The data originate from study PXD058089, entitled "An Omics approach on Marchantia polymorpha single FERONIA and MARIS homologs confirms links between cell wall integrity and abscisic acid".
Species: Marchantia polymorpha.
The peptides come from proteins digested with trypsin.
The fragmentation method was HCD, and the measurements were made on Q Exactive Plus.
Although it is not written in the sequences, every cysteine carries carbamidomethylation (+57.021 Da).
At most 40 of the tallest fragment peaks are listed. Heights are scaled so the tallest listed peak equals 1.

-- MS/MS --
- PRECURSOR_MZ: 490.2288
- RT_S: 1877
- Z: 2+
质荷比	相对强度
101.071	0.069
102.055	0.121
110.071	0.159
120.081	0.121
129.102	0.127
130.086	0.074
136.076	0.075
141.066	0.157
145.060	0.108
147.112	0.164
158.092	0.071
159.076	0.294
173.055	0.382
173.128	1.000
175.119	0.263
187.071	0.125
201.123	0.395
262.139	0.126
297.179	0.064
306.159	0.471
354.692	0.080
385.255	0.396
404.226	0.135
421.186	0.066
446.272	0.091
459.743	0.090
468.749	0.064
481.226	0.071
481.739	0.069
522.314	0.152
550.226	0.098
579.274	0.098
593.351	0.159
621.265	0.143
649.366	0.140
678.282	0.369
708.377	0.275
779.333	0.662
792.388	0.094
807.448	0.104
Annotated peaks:
102.055 E immonium
141.066 int(TG-H2O)
158.092 y(1)-NH3
159.076 int(TG)
173.128 a(2)
175.119 y(1)
201.123 b(2)
306.159 y(2)
421.186 y(3)
481.226 p-H2O²⁺
550.226 y(4)
621.265 y(5)
678.282 y(6)
779.333 y(7)
ID: SLTGAEDMR (99%)
PTMs: none
Elemental formula: C38H66N12O16S
Explained intensity: 54%
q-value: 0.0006
Stretches of unproven order: S1-L2